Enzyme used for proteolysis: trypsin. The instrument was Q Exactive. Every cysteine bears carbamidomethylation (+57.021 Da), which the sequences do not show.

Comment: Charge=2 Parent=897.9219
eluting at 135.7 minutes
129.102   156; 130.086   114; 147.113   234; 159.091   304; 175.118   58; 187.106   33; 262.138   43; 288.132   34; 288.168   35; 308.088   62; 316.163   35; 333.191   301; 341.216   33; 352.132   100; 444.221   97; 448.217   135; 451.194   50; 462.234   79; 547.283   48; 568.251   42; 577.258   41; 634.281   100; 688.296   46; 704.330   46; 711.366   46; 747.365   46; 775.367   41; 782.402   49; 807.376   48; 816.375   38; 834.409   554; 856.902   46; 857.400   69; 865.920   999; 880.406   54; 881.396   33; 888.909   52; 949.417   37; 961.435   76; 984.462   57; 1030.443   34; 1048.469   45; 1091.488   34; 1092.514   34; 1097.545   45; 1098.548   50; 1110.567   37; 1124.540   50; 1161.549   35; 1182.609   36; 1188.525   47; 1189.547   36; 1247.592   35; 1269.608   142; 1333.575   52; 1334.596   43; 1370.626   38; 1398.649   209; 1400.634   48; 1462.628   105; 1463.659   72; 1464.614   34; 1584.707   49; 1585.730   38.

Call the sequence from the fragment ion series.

The precursor appears at m/z 897.9219 with charge 2+; its neutral mass is 1793.829 Da.

From the C-terminus, the y series, with water plus one proton (19.018) as its origin:
y1 147.113: +128.095 = K
y2 333.191: +186.078 = W
y3 462.234: +129.043 = E
y4 577.258: +115.024 = D
y5 634.281: +57.023 = G
y6 747.365: +113.084 = L/I
y7 834.409: +87.044 = S
y8 949.417: +115.008 = D
y10 1091.488: +142.071 = possibly A + A
Gap between the last y ion and the whole peptide (MH+): 703.35 = a stretch that the mass alone does not identify

b series, reading in from the N-terminus, initial value a proton (1.007):
b? 704.330: +703.323 = a stretch that the mass alone does not identify
b? 775.367: +71.037 = A
b? 961.435: +186.068 = a gap that may be W, or A + D, or E + G (this step gives no order)
b? 1048.469: +87.034 = S
b? 1161.549: +113.080 = L/I
b? 1462.628: +301.079 = a stretch that the mass alone does not identify
Taking water and the last b ion from MH+ leaves 314.20 = a stretch that the mass alone does not identify

Joining the ladders at b 775.367 and y 949.417: 71.06 = A

These steps get as far as (703.323 Da)AADSLGDEWK, leaving the gaps open. Mass does not tell L from I, so L stands for either.

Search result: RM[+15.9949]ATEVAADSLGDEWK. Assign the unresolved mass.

703.323 = RM[+15.9949]ATEV (calculated 703.332)
The whole peptide comes to 1793.825 Da, against 1793.829 measured.

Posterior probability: 99%
Fragment annotation: 865.92 [precursor-CH4SO++] | 834.41 [y(7)] | 159.09 [immonium W] | 333.19 [y(2)] | 147.11 [y(1)] | 1398.65 [b(14)-CH4SO] | 129.10 [y(1)-H2O] | 1269.61 [b(13)-CH4SO] | 130.09 [y(1)-NH3] | 1462.63 [b(14)] | 634.28 [y(5)] | 444.22 [y(3)-H2O] | 462.23 [y(3)] | 961.44 [b(9)] | 888.91 [precursor-H2O++] | 1333.58 [b(13)] | 1098.55 [b(11)-CH4SO isotope] | 704.33 [b(6)] | 747.37 [y(6)] | 1097.55 [b(11)-CH4SO] | 1048.47 [b(10)] | 577.26 [y(4)] | 775.37 [b(7)] | 816.38 [y(7)-H2O] | 949.42 [y(8)] | 1161.55 [b(11)] | 316.16 [y(2)-NH3] | 1091.49 [y(10)] | 1030.44 [b(10)-H2O]